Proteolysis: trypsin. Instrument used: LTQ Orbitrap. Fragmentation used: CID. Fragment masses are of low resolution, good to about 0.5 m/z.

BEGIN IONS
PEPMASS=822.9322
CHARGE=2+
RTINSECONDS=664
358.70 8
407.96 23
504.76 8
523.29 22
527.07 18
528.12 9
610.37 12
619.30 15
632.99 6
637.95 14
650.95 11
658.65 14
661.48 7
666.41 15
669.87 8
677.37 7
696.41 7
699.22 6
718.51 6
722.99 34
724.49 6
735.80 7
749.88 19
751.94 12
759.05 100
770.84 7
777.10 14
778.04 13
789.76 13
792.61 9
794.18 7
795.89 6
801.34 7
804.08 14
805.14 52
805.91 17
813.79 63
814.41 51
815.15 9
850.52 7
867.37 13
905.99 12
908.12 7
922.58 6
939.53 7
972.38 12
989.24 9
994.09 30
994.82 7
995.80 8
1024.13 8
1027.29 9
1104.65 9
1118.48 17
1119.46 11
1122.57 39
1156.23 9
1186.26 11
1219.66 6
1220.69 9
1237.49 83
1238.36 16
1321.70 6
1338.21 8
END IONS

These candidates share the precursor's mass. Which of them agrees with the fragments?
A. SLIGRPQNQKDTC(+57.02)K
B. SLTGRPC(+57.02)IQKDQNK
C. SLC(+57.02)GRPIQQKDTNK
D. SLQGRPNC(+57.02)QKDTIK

SLIGRPQNQKDTC(+57.02)K, option A.

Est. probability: 0.99
Marked peaks: y3 at 407.96, y4 at 523.29, b5 at 527.07, b11++ at 619.30, y10++ at 637.95, y5 at 650.95, y11++ at 666.41, b12++ at 669.87, y12++ at 722.99, b13++ at 749.88, p-H2O++ at 813.79, y9 at 1118.48, y9 13C at 1119.46, b10 at 1122.57, b11-H2O at 1219.66, b11 at 1237.49, b11 13C at 1238.36, b12-NH3 at 1321.70